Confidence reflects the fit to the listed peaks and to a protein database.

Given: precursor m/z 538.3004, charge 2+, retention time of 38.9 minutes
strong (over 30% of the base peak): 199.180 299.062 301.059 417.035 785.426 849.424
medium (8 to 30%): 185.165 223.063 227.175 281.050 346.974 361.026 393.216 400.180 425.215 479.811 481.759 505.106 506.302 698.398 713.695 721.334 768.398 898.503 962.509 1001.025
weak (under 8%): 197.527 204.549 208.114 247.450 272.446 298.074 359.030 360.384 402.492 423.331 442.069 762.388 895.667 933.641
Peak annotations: {"y7": 762.388, "y8": 849.424, "y8^2+": 425.215, "y9": 962.509, "y9^2+": 481.759, "b2": 227.175, "y7-64": 698.398, "y8-64": 785.426, "y8-64^2+": 393.216, "a2": 199.180, "precursor-64^2+": 506.302}
Assignment: ILSGM(+15.99)RPTGK (0.90)
Error: +0.6 ppm | Share of listed intensity explained: 47% | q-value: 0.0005 | Protein match: Tryptophan--tRNA ligase (trpS, Q8KGF5) | Residues: 6-15 | Species: Chlorobaculum tepidum | Residues whose order the peaks leave open: G4-K10

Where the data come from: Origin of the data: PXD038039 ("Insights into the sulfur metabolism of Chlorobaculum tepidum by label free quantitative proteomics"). Organism of origin: Chlorobaculum tepidum TLS. Sample details: material: whole cell lysate; time: 40 hours post incubation. The peptides come from proteins digested with trypsin. Fragmentation technique: HCD.